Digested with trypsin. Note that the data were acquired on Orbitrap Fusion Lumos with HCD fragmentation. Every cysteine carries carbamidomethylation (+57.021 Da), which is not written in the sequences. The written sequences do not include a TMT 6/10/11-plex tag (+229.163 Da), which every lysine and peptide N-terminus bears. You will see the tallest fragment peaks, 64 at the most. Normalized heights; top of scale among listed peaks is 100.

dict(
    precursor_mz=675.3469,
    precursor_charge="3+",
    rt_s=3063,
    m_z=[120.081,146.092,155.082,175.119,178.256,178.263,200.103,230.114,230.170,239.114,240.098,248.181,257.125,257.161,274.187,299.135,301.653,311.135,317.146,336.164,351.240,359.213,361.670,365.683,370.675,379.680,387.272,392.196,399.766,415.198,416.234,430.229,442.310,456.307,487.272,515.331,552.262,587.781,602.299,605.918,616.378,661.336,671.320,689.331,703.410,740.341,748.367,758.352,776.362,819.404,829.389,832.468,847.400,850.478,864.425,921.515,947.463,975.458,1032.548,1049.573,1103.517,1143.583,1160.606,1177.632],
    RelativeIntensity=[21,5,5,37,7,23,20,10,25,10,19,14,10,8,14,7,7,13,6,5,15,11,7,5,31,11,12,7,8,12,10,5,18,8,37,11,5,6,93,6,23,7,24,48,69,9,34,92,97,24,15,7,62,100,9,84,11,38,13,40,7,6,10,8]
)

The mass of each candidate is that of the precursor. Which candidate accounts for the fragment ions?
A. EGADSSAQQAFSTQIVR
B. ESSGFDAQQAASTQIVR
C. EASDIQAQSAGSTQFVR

A
b and y ions matched in the spectrum: 19 for A, 8 for B and 3 for C.

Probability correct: 0.99
Peak identities: [(120.081, "imm(F)"), (175.119, "y1"), (200.103, "internal-AQ"), (230.114, "internal-TQ"), (230.170, "cleaved tag"), (257.125, "internal-QQ"), (257.161, "y2-NH3"), (274.187, "y2"), (299.135, "internal-STQ-H2O"), (317.146, "internal-STQ"), (359.213, "b1"), (387.272, "y3"), (416.234, "b2"), (430.229, "internal-STQI"), (487.272, "b3"), (515.331, "y4"), (602.299, "b4"), (616.378, "y5"), (661.336, "a5"), (671.320, "b5-H2O"), (689.331, "b5"), (703.410, "y6"), (748.367, "a6"), (758.352, "b6-H2O"), (776.362, "b6"), (819.404, "a7"), (829.389, "b7-H2O"), (832.468, "y7-H2O"), (847.400, "b7"), (850.478, "y7"), (921.515, "y8"), (947.463, "a8"), (975.458, "b8"), (1032.548, "y9-NH3"), (1049.573, "y9"), (1103.517, "b9"), (1160.606, "y10-NH3"), (1177.632, "y10")]